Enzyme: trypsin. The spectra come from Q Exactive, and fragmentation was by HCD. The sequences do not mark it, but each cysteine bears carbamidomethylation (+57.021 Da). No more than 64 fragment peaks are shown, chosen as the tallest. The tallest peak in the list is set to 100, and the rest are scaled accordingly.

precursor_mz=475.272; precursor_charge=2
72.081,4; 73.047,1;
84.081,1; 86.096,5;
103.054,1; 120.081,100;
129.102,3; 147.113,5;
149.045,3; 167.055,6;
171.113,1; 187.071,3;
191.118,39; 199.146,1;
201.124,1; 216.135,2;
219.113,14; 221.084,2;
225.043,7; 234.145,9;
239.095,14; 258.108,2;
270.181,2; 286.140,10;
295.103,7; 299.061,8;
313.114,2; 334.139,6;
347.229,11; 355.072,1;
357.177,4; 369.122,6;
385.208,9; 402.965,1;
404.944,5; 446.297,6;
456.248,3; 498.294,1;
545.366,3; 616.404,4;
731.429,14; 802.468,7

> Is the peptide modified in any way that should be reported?
No, nothing to report.

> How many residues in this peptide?
9 amino acid residues.

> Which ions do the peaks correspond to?
y_1 +K (147.113), y_2 +S (234.145), y_3 +I (347.229), y_4 +V (446.297), y_5 +V (545.366), y_6 +A (616.404), y_7 +D (731.429), y_8 +A (802.468), b_2 +FA (219.113), b_3 +D (334.139), y_1-H2O (129.102), y_2-H2O (216.135), a_2 (191.118), internal AV (171.113), internal AD (187.071), internal VV (199.146), internal IS (201.124), internal ADA (258.108), internal AVV (270.181), internal DAV (286.140), internal ADAV (357.177), internal DAVV (385.208), imm. V (72.081), imm. K-NH3 (84.081), imm. L/I (86.096), imm. F (120.081)

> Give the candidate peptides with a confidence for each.
FADAVVISK
Match probability: 99%

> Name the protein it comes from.
Glycerophosphodiester phosphodiesterase GDPDL4 (GDPDL4, Q9FJ62, Arabidopsis thaliana), residues 584 to 592 (not unique: other genes encoding it, 3).

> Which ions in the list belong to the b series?
b2 and b3.

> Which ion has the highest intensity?
m/z 120.081 is due to imm. F, that is, the immonium ion of phenylalanine.

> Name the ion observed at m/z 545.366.
The identity of the m/z 545.366 peak is y_5: the last 5 residues (VVISK), charge 1+.